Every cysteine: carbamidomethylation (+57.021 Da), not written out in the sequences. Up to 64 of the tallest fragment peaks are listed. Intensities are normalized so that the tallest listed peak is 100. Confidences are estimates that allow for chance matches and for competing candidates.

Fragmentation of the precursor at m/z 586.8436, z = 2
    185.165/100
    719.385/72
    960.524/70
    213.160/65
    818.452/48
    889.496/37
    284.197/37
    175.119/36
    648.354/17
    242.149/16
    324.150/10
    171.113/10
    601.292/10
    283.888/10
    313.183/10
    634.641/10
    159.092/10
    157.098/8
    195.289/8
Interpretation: VLAAVACTVLR - 99%
Mods: only the fixed ones
Monoisotopic mass: 1171.6747 Da
Error: -1.8 ppm
Intensity explained: 87%
Bond coverage: 6 of 10
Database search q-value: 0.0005
Taxon: Homo sapiens
Observed mass: 1171.673 Da
Termini: one end was not made by the enzyme
Order not shown by the fragments: V1-L2, C7-L10
Fragment assignments:
mz,ion
171.113,int. AV
175.119,y(1)
185.165,a(2)
213.160,b(2)
242.149,int. AAV
284.197,b(3)
648.354,y(5)
719.385,y(6)
818.452,y(7)
889.496,y(8)
960.524,y(9)

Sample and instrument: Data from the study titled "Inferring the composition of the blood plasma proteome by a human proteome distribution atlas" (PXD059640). Taxonomy: Homo sapiens. The study builds a proteome atlas of 18 human organs and 8 abundant blood cell types to infer which organs and cells contribute proteins to blood plasma, and applies organ-enriched protein panels to plasma from patient cohorts such as sepsis, pancreatitis and myocardial injury. These runs are gel-slice fractions of an erythrocyte lysate from a healthy donor. Proteolytic enzyme: trypsin. The fragmentation method was HCD, and the measurements were made on Q Exactive.